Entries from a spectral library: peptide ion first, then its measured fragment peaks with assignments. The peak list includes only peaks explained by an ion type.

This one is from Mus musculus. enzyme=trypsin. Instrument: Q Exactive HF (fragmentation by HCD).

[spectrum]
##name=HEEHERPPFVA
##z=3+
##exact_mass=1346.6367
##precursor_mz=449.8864
|Ion m/z|Int.|assignment|
|:---|:---|:---|
|120.081|36.5|imm. F|
|189.123|23.1|y2|
|239.114|35.9|a2|
|249.098|27.6|b2-18|
|267.109|100.0|b2|
|378.140|27.2|b3-18|
|396.151|26.1|b3|
|409.680|40.6|b6^2+|
|458.207|59.0|b7^2+|
|506.736|42.2|b8^2+|
|580.268|85.7|b9^2+|
|818.353|17.9|b6|
Match confidence: secure, 99%

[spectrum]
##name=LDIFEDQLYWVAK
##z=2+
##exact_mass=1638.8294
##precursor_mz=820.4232
|Ion m/z|Int.|assignment|
|:---|:---|:---|
|120.081|100.0|imm. F|
|129.103|34.4|y1-18|
|130.086|26.2|y1-17|
|136.076|30.9|imm. Y|
|147.113|34.7|y1|
|159.092|23.2|imm. W|
|171.113|7.4|internal VA|
|200.139|10.2|y2-18|
|201.123|61.8|a2|
|218.150|77.1|y2|
|229.118|97.8|b2|
|233.165|33.8|internal IF-28|
|244.093|14.8|internal DQ|
|249.124|17.1|internal FE-28|
|261.160|16.6|internal IF|
|277.119|28.9|internal FE|
|314.206|10.2|a3|
|317.218|49.1|y3|
|342.202|39.3|b3|
|350.150|18.0|internal YW|
|355.124|10.1|internal EDQ-18|
|357.175|23.5|internal DQL|
|373.134|6.8|internal EDQ|
|376.188|11.9|internal DIF|
|392.145|14.4|internal FED|
|463.231|9.7|internal LYW|
|503.297|66.8|y4|
|505.229|11.8|internal DIFE|
|520.238|8.6|internal DQLY|
|666.359|37.0|y5|
|779.441|14.0|y6|
|890.476|8.4|y7-17|
|907.495|9.6|y7|
|1022.527|29.0|y8|
|1151.567|21.5|y9|
|1298.636|24.8|y10|
Match confidence: secure, 99%

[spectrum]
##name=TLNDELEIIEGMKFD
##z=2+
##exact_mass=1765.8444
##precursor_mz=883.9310
|Ion m/z|Int.|assignment|
|:---|:---|:---|
|120.081|24.5|imm. F|
|187.144|100.0|a2|
|197.129|7.9|b2-18|
|215.139|29.6|b2|
|228.134|5.7|internal LN|
|230.077|15.6|internal ND|
|243.134|13.1|internal EL|
|245.077|4.3|internal DE|
|260.143|7.1|internal MK|
|281.113|6.7|y2|
|300.154|4.0|internal IEG|
|317.164|6.1|internal GMK|
|329.182|3.9|b3|
|356.218|3.8|internal LEI|
|358.162|3.7|internal DEL|
|359.119|12.8|internal NDE|
|372.177|4.0|internal ELE|
|409.209|24.8|y3|
|444.209|5.0|b4|
|446.208|4.7|internal EGMK|
|464.233|6.4|internal GMKF|
|472.204|6.0|internal LNDE|
|541.261|3.7|y9^2+|
|555.242|4.9|b5-18|
|597.268|12.3|y5|
|668.329|3.9|b6-18|
|669.310|3.7|b6-17|
|708.298|4.6|y6-18|
|726.310|11.0|y6|
|839.397|11.3|y7|
|952.477|7.4|y8|
|1081.528|7.4|y9|
|1552.722|3.7|y13|
Match confidence: secure, 99%